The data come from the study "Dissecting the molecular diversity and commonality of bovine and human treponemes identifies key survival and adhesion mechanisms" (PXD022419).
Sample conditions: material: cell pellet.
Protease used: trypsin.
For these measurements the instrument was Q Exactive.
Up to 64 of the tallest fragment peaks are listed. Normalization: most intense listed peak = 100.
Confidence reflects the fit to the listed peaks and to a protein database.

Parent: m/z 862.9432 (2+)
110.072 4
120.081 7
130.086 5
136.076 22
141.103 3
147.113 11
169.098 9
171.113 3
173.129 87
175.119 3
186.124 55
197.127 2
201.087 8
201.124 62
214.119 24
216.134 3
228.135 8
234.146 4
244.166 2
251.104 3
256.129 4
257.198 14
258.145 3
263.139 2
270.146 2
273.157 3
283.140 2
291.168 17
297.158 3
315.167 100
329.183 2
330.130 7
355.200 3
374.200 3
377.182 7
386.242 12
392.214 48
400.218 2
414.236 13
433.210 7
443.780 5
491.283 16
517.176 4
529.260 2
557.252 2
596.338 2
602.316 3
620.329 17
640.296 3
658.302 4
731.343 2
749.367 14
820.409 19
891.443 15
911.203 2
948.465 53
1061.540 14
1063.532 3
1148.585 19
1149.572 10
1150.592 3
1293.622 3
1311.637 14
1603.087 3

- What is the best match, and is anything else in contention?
  SINVYSLGAAEEVTGSK, 99%

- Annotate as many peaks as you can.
  y(1): 147.11
y(2): 234.15
y(3): 291.17
y(4): 392.21
y(5): 491.28
y(6): 620.33
y(7): 749.37
y(8): 820.41
y(9): 891.44
y(10): 948.47
y(11): 1061.54
y(12): 1148.59
y(13): 1311.64
b(2): 201.12
b(3): 315.17
b(4): 414.24
y(1)-NH3: 130.09
y(2)-H2O: 216.13
y(3)-H2O: 273.16
y(4)-H2O: 374.20
y(6)-H2O: 602.32
y(13)-H2O: 1293.62
b(3)-H2O: 297.16
a(2): 173.13
a(4): 386.24
LG internal: 171.11
NV-CO internal: 186.12
AE internal: 201.09
NV internal: 214.12
IN internal: 228.14
YS internal: 251.10
SLG internal: 258.15
VY internal: 263.14
SLGA internal: 329.18
AEE internal: 330.13
NVY internal: 377.18
imm. Y: 136.08

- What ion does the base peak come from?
  Peak m/z 315.167 -> b(3): the first 3 residues (SIN), charge 1+.

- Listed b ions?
  b2, b3 and b4.